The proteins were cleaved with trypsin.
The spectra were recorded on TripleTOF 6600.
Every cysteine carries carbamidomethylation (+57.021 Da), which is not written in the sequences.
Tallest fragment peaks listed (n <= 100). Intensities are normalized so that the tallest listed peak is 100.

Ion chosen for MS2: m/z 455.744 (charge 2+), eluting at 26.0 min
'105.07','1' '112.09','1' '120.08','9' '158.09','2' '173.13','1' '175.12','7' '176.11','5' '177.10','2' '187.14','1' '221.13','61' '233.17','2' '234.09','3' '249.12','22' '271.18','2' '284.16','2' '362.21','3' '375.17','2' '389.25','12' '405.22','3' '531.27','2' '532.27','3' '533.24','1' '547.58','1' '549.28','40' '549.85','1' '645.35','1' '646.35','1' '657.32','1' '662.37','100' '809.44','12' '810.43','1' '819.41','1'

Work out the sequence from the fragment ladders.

For precursor m/z 455.744 and charge 2+: neutral mass 909.473 Da.

The y ladder begins at 19.018 (water plus a proton) and is read from the C-terminus:
y1 175.12: +156.10 = R
y3 389.25: +214.13 = a mass that would fit L/I + T
y4 549.28: +160.03 = C(+57.02)
y5 662.37: +113.09 = L/I
y6 809.44: +147.07 = F
MH+ - last y ion: 101.04 = T

With a proton (1.007) as the starting point, the b ladder from the N-terminus reads:
b2 249.12: +248.11 = a mass that would fit F + T
b3 362.21: +113.09 = L/I

From these steps alone: TFLC(214.13 Da)R. Leu and Ile weigh the same, so both are written L.

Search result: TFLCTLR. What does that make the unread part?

TL weighs 214.132, for the gap of 214.13.
The whole peptide comes to 909.474 Da, against 909.473 measured.

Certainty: 99%
Annotated peaks: 112.09 [R-NH3 immonium]; 120.08 [F immonium]; 158.09 [y1-NH3]; 175.12 [y1]; 221.13 [a2]; 249.12 [b2]; 271.18 [y2-NH3]; 362.21 [b3]; 375.17 [internal LCT]; 389.25 [y3]; 405.22 [y6 2+]; 531.27 [y4-H2O]; 532.27 [y4-NH3]; 549.28 [y4]; 645.35 [y5-NH3]; 662.37 [y5]; 809.44 [y6]